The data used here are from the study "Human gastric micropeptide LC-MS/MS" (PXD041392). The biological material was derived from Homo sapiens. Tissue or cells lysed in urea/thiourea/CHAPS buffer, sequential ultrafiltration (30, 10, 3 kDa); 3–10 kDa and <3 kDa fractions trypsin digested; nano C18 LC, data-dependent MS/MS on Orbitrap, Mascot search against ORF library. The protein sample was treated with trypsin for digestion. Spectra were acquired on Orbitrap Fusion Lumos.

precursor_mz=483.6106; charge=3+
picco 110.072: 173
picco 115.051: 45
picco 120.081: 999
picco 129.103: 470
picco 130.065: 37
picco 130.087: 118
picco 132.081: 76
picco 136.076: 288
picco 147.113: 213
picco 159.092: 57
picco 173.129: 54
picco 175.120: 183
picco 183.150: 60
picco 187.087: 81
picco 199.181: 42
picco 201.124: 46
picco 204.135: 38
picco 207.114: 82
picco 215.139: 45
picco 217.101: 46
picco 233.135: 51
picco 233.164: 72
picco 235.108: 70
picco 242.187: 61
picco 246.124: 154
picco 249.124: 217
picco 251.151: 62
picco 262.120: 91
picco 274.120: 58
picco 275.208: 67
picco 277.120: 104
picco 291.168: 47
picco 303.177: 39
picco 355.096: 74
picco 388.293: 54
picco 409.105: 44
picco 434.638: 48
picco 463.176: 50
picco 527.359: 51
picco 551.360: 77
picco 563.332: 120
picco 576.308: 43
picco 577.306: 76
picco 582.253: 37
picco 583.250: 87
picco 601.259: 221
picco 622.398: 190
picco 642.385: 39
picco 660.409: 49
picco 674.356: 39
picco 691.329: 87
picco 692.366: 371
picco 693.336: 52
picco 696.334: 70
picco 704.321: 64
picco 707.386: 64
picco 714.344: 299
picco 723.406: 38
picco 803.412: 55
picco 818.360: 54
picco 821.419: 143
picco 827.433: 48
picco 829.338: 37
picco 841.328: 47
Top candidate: EERADLIAYLKK - high
Molecular formula: C65H109N17O20
Cleavages seen: 7 of 11
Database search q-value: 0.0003
Protein: Cytochrome c (CYCS, P99999)
Residues: 90-101
Species: Homo sapiens
Fragment annotation:
mz,ion
129.103,y1-18
130.087,y1-17
136.076,Y immonium
147.113,y1
235.108,b4-17^2
275.208,y2
388.293,y3
551.360,y4
583.250,b5-18
601.259,b5
622.398,y5
696.334,b6-18
714.344,b6
827.433,b7